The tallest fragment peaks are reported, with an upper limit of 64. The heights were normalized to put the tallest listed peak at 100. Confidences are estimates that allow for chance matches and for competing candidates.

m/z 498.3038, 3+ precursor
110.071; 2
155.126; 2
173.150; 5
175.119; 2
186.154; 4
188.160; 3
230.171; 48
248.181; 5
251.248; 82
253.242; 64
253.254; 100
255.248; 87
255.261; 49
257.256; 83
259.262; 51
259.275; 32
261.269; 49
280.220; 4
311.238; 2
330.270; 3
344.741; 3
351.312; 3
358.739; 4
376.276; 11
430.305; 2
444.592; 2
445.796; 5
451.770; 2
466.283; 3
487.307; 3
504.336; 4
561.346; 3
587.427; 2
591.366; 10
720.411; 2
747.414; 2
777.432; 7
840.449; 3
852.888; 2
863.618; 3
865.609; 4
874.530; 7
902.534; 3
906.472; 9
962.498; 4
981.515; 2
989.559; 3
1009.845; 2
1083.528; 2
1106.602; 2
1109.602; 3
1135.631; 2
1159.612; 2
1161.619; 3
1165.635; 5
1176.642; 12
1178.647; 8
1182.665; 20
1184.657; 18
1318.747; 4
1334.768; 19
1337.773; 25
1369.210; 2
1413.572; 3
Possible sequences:
1. (tmt)-K(tmt)EGESQK(tmt) - 0.90
Matched intensity: 12%; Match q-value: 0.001; From protein: valine--tRNA ligase (MGAL_10B045421, A0A8B6H0F3); Protein's organism: Mytilus galloprovincialis; Precursor neutral mass: 1491.890 Da
Annotation:
376.28  y1+
504.34  y2+
591.37  y3+
720.41  y4+
777.43  y5+
906.47  y6+
587.43  b1+
358.74  b2++
902.53  b4+
451.77  b4++
989.56  b5+
487.31  y2-NH3+
230.17  tag ion

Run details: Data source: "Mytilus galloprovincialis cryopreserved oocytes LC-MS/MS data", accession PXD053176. Organism(s): Mytilus galloprovincialis. Experimental condition: material: oocytes; multiplexed conditions: seawater control, DMSO 1.5 M, ethylene glycol 1.5 M, each cryoprotectant with flash freezing or monitored slow freezing; fraction: 4. Digestion of the proteins employed trypsin. Instrument: LTQ Orbitrap Elite.